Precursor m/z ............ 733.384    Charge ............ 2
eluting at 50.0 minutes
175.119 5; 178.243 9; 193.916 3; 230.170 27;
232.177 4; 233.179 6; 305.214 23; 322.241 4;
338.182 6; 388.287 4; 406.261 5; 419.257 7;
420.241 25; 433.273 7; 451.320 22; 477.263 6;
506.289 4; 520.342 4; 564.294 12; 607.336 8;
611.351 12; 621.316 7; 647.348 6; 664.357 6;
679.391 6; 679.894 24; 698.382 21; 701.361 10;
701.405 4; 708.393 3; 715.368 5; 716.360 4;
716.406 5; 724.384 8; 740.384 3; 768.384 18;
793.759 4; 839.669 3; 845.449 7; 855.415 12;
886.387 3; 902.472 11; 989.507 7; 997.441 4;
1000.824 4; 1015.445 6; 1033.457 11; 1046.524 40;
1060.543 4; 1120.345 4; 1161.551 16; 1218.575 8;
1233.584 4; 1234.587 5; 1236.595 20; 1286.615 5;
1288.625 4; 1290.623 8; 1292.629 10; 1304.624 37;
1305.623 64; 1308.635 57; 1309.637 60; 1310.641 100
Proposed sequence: (tmtpro)-DGSGFSC(cam)K(tmtpro) (99%)
Modifications: a TMTpro tag on the N-terminus, carbamidomethylation on C7 and a TMTpro tag on K8
Monoisotopic mass: 1464.7528 Da
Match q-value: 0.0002
Protein: DmX-like protein 2 (DMXL2, Q8TDJ6)
Position in protein: 1782-1789
Protein's organism: Homo sapiens
Order not shown by the fragments: none
Ion assignments:
ion	m/z
y7	1046.524
b1	420.241
whole tag	305.214
y1	451.320
y3	698.382
b5	768.384
y2	611.351
b6	855.415
b3	564.294
y5	902.472
precursor-18^2+	724.384
y4	845.449
b4	621.316
y6	989.507
b7	1015.445
b2	477.263
b7-18	997.441
a5	740.384

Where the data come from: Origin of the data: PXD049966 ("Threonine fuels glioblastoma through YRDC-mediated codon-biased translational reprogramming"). Source organism: Homo sapiens. Sample details: strain: GSC456; material: glioblastoma stem cells; health: glioblastoma; fraction: 04. Proteins were subjected to digestion with trypsin. Fragmentation: HCD; instrument: Orbitrap Fusion Lumos.